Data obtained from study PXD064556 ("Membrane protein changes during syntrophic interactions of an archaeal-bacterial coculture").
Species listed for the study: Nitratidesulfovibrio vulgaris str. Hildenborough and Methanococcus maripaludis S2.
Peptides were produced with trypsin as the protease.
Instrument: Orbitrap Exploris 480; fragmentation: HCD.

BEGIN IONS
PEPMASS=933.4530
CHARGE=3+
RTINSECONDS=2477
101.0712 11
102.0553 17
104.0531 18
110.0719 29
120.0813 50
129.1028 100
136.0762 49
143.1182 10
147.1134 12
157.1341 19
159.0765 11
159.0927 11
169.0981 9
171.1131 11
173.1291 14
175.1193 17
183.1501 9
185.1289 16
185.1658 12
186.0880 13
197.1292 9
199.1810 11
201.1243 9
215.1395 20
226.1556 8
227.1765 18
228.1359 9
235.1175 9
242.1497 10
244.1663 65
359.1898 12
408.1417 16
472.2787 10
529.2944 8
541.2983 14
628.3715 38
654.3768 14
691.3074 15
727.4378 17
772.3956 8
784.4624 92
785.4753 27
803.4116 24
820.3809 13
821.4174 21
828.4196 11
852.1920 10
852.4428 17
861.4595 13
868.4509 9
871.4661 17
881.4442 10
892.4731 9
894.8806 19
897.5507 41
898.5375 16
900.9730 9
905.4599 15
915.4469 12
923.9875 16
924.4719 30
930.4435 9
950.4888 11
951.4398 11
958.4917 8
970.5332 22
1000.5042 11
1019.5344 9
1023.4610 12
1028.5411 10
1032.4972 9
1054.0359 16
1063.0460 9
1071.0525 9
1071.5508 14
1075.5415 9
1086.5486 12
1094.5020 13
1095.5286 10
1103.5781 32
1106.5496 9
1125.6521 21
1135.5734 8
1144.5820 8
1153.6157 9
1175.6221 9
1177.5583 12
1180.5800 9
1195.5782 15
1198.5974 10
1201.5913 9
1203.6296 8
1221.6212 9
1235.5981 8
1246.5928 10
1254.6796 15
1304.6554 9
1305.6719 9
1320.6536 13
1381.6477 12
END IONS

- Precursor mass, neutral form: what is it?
  The neutral mass is 2797.337 Da, from (m/z − 1.00728) × 3.

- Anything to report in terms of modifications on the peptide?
  No, nothing to report.

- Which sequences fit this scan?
  1. EGKDGFGFNAATGEYEDLIGVGVIDPK	0.90

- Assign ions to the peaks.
  129.10 y1-H2O | 784.46 y8 | 244.17 y2 | 120.08 imm. F | 136.08 imm. Y | 897.55 y9 | 628.37 y6 | 1125.65 y11 | 894.88 b17^2 | 102.06 a1 | 727.44 y7 | 923.99 y18^2 | 408.14 internal YED | 691.31 b7 | 1254.68 y12 | 1094.50 b11 | 359.19 y3 | 1023.46 b10 | 915.45 y18-NH3^2 | 147.11 y1 | 159.08 a2 | 472.28 y4 | 226.16 y2-H2O

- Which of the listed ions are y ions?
  y1, y2, y3, y4, y6, y7, y8, y9, y11, y12 and y18.

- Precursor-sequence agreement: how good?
  m/z calculated: 933.4555. Resulting error: -2.7 ppm.

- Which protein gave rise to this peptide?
  Chaperonin GroEL (groEL, Q72AL6, Nitratidesulfovibrio vulgaris), residues 471 to 497.